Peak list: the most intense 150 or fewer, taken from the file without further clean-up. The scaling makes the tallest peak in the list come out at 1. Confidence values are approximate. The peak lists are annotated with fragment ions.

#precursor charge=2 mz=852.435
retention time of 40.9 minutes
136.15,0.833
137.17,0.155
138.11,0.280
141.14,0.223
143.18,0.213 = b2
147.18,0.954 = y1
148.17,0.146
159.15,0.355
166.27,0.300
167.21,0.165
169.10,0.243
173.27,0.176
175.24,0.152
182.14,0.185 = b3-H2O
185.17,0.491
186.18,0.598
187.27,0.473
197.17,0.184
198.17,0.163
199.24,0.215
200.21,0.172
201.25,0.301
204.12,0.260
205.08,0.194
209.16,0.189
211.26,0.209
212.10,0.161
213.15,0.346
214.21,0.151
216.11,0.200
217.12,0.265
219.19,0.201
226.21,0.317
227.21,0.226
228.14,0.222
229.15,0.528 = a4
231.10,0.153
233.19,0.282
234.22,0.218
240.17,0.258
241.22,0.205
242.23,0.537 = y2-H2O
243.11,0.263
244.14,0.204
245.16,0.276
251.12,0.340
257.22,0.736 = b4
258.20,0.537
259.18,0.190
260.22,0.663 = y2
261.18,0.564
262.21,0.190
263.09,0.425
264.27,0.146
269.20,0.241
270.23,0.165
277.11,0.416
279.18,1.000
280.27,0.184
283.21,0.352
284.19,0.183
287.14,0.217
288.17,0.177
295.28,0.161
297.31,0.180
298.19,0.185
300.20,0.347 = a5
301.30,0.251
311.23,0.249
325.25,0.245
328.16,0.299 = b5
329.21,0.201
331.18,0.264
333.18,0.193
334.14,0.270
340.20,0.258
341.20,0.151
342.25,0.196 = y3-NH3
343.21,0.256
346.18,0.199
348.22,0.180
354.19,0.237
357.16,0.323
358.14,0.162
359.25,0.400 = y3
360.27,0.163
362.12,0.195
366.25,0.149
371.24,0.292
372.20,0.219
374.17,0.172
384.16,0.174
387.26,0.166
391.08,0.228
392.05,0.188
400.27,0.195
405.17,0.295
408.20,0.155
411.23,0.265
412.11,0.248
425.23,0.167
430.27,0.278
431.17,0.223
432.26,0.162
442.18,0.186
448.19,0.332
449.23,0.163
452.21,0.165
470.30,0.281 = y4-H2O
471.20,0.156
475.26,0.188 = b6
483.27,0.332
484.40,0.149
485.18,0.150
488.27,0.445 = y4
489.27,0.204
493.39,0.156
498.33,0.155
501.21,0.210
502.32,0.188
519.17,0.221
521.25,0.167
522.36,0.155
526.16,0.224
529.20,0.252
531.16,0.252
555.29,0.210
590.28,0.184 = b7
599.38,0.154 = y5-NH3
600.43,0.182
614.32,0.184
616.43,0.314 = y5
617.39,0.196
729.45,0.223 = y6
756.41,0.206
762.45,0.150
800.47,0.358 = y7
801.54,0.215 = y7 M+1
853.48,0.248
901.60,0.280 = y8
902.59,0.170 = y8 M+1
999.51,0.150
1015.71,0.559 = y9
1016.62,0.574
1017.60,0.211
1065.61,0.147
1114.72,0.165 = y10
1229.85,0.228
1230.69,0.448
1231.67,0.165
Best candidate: AAGGAM(+15.99)DVNTALQEVLK
Certainty: secure
Modified residues: oxidation on M6; Theoretical neutral mass: 1702.8560 Da; Intensity explained: 22%; Observed mass: 1702.855 Da; Order not shown by the fragments: none

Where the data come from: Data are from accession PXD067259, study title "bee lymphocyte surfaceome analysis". Taxon: Apis mellifera. Recorded for this sample: material: hemocytes; extract: cell-surface tryptic shaving peptides. The proteins had been digested by trypsin. Spectra were recorded on Orbitrap Exploris 240 using HCD fragmentation. Fragments were measured at unit resolution, so match them within 0.5 m/z.